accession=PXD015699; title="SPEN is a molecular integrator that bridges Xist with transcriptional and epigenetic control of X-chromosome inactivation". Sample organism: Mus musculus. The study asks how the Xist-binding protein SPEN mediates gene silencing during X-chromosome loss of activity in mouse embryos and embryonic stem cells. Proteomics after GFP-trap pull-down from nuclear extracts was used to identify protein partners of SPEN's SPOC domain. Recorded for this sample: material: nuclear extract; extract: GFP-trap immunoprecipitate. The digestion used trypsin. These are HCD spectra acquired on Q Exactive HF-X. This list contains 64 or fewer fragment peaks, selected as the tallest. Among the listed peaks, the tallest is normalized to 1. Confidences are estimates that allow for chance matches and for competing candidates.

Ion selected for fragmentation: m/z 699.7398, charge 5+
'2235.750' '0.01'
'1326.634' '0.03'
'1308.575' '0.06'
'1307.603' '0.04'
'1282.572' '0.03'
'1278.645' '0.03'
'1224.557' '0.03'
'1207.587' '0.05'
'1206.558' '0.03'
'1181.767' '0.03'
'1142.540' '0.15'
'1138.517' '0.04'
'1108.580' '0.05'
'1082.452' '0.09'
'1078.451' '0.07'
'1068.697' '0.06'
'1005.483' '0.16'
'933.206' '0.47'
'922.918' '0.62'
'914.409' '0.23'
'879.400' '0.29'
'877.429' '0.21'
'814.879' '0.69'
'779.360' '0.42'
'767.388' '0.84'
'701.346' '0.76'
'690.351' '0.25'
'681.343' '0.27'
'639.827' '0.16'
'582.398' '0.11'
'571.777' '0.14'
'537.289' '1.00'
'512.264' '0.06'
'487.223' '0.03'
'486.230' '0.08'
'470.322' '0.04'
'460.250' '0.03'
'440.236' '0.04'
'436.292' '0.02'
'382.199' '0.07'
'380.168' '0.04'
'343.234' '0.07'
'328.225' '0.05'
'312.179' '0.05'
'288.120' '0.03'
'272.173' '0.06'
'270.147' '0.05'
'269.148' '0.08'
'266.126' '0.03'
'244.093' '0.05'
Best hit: ILTKPDSHWEATATVSEADNSVHQNPEPQHR
Probability: 99%
Elemental formula: C149H228N46O52
Share of listed intensity explained: 71%
Bonds covered: 14 of 30
Protein: Inactive histone-lysine N-methyltransferase 2E (Kmt2e, Q3UG20)
Precursor neutral mass: 3493.663 Da
Stretches of unproven order: I1-T3, K4-A11, A13-V15, D19-V22, P26-E27, H30-R31
Annotation:
  266.126 int HQ
  269.148 y4^2+
  288.120 int SEA
  312.179 y2
  328.225 b3
  343.234 int LTK
  380.168 int HQN
  382.199 y6^2+
  440.236 y3
  537.289 y4
  571.777 y9^2+
  639.827 b11^2+
  681.343 b12-H2O^2+
  690.351 b12^2+
  767.388 b14-H2O^2+
  779.360 y13^2+
  814.879 y14^2+
  877.429 y7
  879.400 y15^2+
  914.409 y16-NH3^2+
  922.918 y16^2+
  1005.483 y8
  1142.540 y9
  1278.645 b11